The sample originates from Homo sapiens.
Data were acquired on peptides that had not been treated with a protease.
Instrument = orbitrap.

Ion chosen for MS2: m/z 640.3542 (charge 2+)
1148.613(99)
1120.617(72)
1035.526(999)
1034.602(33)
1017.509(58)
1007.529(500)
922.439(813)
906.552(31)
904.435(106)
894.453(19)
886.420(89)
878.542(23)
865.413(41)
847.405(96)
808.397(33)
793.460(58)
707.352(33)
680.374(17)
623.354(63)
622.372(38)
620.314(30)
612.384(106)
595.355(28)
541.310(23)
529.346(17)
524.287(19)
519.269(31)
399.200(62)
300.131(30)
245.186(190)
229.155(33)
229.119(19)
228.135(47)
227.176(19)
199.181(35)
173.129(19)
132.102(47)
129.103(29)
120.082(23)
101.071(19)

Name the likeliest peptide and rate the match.
RTFNTSTGGLLL
Estimated confidence: 99%

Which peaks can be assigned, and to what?
y1 at 132.102 | y2 at 245.186 | b4 at 519.269 | b5 at 620.314 | b6 at 707.352 | b7 at 808.397 | b8 at 865.413 | b9 at 922.439 | b10 at 1035.526 | b11 at 1148.613 | y2-H2O at 227.176 | b8-H2O at 847.405 | b9-H2O at 904.435 | b10-H2O at 1017.509 | a10 at 1007.529 | a11 at 1120.617 | internal-GGL at 228.135 | Imm-F at 120.082

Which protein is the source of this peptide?
X-ray repair cross-complementing protein 6 (XRCC6, P12956), residues 301 to 312.

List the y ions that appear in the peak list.
y1 and y2.

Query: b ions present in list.
b4, b5, b6, b7, b8, b9, b10 and b11.